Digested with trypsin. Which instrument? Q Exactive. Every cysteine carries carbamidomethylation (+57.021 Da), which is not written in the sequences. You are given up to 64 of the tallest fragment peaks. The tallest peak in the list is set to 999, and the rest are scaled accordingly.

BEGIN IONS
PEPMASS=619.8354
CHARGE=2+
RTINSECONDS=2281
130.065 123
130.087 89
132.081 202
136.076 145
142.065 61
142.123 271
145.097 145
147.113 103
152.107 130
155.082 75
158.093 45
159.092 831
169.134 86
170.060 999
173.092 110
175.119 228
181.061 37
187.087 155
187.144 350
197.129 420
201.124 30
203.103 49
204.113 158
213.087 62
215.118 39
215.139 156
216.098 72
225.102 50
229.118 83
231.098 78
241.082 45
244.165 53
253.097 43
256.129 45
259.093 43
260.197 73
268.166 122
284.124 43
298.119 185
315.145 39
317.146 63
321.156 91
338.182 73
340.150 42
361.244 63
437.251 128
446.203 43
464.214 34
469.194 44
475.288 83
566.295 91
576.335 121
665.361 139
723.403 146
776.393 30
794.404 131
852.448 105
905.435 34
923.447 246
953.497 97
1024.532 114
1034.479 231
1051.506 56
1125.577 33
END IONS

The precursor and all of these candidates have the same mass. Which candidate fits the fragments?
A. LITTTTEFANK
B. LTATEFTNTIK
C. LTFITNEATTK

B: LTATEFTNTIK. b and y ion matches: 2 for A, 11 for B and 6 for C.

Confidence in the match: confident
Explained peaks: y1-NH3 (130.087), y1 (147.113), a2 (187.144), b2-H2O (197.129), b2 (215.139), y2 (260.197), b3-H2O (268.166), int(TNT) (317.146), y3 (361.244), int(FTNT) (464.214), y4 (475.288), y5 (576.335), y6 (723.403), y7 (852.448), y8 (953.497), y9 (1024.532), y10 (1125.577)
Probable co-eluting peptide: WQEEVEVYR, charge 2, m/z 619.30; its peaks: y1 (175.119), b2 (315.145), y2 (338.182), y3 (437.251), y4 (566.295), y5 (665.361), y6 (794.404), y7 (923.447), y8 (1051.506)